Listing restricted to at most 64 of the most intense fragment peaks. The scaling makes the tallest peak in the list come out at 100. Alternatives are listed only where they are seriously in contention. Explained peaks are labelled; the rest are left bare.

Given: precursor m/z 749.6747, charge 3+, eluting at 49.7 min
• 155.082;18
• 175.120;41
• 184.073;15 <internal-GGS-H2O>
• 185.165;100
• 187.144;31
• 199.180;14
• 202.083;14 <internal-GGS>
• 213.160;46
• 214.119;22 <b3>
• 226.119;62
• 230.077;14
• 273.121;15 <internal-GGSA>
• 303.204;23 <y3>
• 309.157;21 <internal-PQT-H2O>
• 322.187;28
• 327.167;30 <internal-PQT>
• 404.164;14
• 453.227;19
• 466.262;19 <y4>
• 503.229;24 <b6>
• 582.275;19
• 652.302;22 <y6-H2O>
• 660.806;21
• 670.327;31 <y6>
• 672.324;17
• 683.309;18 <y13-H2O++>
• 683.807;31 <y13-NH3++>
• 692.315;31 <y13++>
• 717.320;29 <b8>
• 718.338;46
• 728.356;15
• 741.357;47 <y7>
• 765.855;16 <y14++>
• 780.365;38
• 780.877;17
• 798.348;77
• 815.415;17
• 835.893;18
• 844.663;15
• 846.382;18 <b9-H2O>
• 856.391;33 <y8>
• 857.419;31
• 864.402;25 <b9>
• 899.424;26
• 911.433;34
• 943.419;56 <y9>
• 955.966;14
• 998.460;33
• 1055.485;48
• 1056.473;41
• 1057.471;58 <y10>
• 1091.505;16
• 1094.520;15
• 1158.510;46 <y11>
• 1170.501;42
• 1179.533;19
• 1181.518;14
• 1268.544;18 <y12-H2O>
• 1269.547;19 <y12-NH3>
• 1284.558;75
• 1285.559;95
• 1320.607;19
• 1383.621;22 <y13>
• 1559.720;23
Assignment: VGGSAMVDFPQTNSDACTYGVK
Probability: 0.99
Other possibilities: n/a
Molecular formula: C95H147N25O34S2 | Precursor error: +1.7 ppm | Bond coverage: 12 of 21 | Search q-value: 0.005 | Measured neutral mass: 2246.002 Da

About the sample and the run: enzyme=trypsin. Fragmentation was done with HCD.